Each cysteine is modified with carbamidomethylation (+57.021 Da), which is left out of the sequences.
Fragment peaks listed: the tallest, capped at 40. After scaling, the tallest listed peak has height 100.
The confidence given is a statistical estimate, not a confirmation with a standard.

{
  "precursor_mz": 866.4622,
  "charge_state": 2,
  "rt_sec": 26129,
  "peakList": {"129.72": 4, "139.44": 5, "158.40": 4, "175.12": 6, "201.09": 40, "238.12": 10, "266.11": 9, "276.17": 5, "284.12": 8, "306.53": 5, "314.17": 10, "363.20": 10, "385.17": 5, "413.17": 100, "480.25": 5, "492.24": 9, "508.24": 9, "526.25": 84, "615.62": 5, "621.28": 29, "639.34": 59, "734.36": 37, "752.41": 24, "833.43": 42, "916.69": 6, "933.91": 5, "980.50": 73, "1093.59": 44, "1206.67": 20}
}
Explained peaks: 175.12 = y1+, 639.34 = y5+, 752.41 = y6+, 980.50 = b10+, 1093.59 = b11+
Top hit: VTTPSDPPKGLMSFVR, probability 0.60 / another sequence or form, probability 0.40
Observed mass: 1730.910 Da

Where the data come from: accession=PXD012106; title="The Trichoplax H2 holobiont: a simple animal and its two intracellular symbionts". Organism of origin: Trichoplax sp. H2. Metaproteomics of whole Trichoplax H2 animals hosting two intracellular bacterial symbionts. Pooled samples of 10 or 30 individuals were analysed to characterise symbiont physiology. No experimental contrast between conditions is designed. Sample details: material: whole animals. Digested with trypsin. Spectra were acquired by HCD fragmentation; the instrument was Q Exactive.